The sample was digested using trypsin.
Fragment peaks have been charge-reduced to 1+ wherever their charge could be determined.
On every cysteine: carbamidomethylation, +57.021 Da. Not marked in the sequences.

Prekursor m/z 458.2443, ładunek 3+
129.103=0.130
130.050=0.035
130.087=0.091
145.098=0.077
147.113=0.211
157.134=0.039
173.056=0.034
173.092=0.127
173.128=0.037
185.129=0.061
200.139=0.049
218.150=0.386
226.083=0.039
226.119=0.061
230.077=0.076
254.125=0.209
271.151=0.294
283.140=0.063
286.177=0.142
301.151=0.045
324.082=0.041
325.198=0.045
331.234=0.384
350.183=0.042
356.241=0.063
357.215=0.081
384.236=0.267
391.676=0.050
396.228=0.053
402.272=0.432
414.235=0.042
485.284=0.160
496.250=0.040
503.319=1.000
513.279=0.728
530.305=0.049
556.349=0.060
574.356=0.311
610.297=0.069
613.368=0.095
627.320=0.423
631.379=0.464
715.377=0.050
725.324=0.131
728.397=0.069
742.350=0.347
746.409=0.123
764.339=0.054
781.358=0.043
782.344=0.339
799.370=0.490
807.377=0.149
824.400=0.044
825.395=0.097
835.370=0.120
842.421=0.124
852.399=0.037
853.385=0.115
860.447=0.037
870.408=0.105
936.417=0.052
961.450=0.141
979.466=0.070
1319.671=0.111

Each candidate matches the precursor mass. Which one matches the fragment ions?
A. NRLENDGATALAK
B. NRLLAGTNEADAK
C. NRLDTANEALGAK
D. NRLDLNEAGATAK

NRLENDGATALAK (A). Matched fragment ions of the b and y series: 16 for A, 4 for B, 4 for C and 4 for D.

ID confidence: firm
Assignments:
129.103 y1-H2O+
130.087 y1-NH3+
145.098 int AT-CO
147.113 y1+
157.134 int AL-CO
173.056 int DG
173.092 int AT
185.129 int AL
200.139 y2-H2O+
218.150 y2+
230.077 int ND
254.125 b2-NH3+
271.151 b2+
286.177 int TAL
301.151 int GATA
331.234 y3+
356.241 a3+
357.215 int ATAL
384.236 b3+
391.676 b7-NH3++
402.272 y4+
485.284 a4+
496.250 b4-NH3+
503.319 y5+
513.279 b4+
556.349 y6-H2O+
574.356 y6+
610.297 b5-NH3+
613.368 y7-H2O+
627.320 b5+
631.379 y7+
725.324 b6-NH3+
728.397 y8-H2O+
742.350 b6+
746.409 y8+
781.358 b7-H2O+
782.344 b7-NH3+
799.370 b7+
852.399 b8-H2O+
853.385 b8-NH3+
860.447 y9+
870.408 b8+